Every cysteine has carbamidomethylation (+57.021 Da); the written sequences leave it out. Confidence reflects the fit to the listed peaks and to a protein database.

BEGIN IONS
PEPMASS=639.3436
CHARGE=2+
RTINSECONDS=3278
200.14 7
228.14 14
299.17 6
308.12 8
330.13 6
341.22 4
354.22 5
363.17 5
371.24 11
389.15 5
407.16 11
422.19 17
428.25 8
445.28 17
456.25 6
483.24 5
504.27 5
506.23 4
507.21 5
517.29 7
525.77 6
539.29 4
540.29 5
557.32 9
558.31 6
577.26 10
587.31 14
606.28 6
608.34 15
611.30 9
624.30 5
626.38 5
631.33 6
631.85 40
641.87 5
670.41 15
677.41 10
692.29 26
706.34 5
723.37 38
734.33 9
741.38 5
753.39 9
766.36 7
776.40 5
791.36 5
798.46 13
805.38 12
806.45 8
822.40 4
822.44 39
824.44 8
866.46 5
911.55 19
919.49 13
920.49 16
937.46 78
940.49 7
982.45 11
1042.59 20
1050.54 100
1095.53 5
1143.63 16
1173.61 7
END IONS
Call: NILDVDYNALK
Est. probability: 0.99
Mods: none; Molecular formula: C57H92N14O19; Calculated monoisotopic mass: 1276.6663 Da; Matched intensity: 43%; Measured neutral mass: 1276.673 Da
Peak annotations:
a2: 200.14
b2: 228.14
internal-NAL: 299.17
internal-DVD: 330.13
b3: 341.22
y4-NH3: 428.25
y4: 445.28
b4: 456.25
y9++: 525.77
y5: 608.34
y6-NH3: 706.34
y6: 723.37
y7: 822.44
y8: 937.46
y9: 1050.54

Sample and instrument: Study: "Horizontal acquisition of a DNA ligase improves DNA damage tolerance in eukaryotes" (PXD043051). The sample is from Adineta vaga. Recorded for this sample: material: whole animal soluble protein extract. The peptides result from digestion with trypsin. The instrument was timsTOF Pro.